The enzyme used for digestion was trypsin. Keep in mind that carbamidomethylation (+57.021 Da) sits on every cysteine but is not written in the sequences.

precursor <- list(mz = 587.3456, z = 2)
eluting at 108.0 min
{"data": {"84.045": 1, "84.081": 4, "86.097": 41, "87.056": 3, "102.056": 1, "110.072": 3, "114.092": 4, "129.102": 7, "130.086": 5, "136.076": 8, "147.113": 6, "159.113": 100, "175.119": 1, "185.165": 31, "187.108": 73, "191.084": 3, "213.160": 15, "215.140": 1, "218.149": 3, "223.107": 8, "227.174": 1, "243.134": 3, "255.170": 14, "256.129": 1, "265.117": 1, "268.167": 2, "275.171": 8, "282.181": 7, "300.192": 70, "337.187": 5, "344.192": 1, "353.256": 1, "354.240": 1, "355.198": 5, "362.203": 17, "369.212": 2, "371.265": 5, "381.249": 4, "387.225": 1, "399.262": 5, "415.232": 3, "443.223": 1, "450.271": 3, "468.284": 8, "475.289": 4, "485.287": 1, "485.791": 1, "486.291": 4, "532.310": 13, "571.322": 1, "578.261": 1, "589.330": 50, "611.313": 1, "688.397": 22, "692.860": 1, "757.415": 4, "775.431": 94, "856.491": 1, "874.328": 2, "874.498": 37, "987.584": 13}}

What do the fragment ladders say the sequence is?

Neutral mass 1172.677 Da (precursor m/z 587.3456, 2+).

The y ions, taken from the C-terminus, build up from water plus a proton (19.018):
y1 147.113: +128.095 = K
y2 218.149: +71.036 = A
y3 275.171: +57.022 = G
y4 362.203: +87.032 = S
y5 475.289: +113.086 = L/I
y6 532.310: +57.021 = G
y7 589.330: +57.020 = G
y8 688.397: +99.067 = V
y9 775.431: +87.034 = S
y10 874.498: +99.067 = V
y11 987.584: +113.086 = L/I
Interval from the last y ion to the full peptide (MH+): 186.10 = a mass that would fit S + V

The b-ion series, read from the N-terminus, with a start of 1.007 (one proton):
b2 187.108: +186.101 = a mass that would fit S + V
b3 300.192: +113.084 = L/I
b4 399.262: +99.070 = V
b5 486.291: +87.029 = S

Together the steps give [gap 186.101]LVSVGGLSGAK, with each open stretch written as its mass. Read L as L or I.

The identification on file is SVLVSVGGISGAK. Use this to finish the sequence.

186.101: SV, 186.100 by calculation
The peptide's calculated mass is 1172.676 Da.

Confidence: 99%
Annotated peaks: 147.11 y1+, 218.15 y2+, 275.17 y3+, 362.20 y4+, 475.29 y5+, 532.31 y6+, 589.33 y7+, 688.40 y8+, 775.43 y9+, 874.50 y10+, 987.58 y11+, 187.11 b2+, 300.19 b3+, 399.26 b4+, 486.29 b5+, 129.10 y1-H2O+, 130.09 y1-NH3+, 344.19 y4-H2O+, 571.32 y7-H2O+, 757.42 y9-H2O+, 856.49 y10-H2O+, 485.29 y11-H2O++, 282.18 b3-H2O+, 381.25 b4-H2O+, 468.28 b5-H2O+, 159.11 a2+, 371.27 a4+, 185.17 internal VL-CO, 213.16 internal VL, 84.08 imm(K-NH3), 86.10 imm(L/I), 485.79 y11-H2O++ M+1